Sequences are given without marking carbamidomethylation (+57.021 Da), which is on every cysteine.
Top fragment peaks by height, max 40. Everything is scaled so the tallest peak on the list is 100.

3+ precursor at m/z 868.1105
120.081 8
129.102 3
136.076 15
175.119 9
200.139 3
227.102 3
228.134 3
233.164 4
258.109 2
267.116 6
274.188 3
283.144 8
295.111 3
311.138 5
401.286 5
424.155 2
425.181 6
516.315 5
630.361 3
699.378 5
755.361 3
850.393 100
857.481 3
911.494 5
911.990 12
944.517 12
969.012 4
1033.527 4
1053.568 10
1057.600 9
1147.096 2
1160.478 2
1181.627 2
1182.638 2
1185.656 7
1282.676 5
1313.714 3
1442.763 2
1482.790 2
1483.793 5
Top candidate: YFNLENPQ[Deamidated]ITVTQPEKPELNAR
How sure: medium, 75%
Also possible: YFNLEN[Deamidated]PQITVTQPEKPELNAR (very low, 5%)
These differ only in where the modification sits.
Precursor neutral mass: 2601.310 Da
Annotated peaks under the best match: imm Y at 136.076 | y16(2+) M+1 at 911.990 | y9 at 1053.568 | y1 at 175.119 | imm F at 120.081 | a2 at 283.144 | b3 at 425.181 | y16(2+) at 911.494 | y11 at 1282.676 | y6 at 699.378 | b2 at 311.138 | y10 M+1 at 1182.638 | y13 at 1482.790 | y10 at 1181.627

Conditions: Conditions of this sample: organism: Metallosphaera javensis and Candidatus Micrarchaeota ARM-1; material: whole cells; treatment: co-culture with symbiont ARM-1. Enzymatic digestion was performed using trypsin. Measured on Orbitrap Exploris 480 (HCD).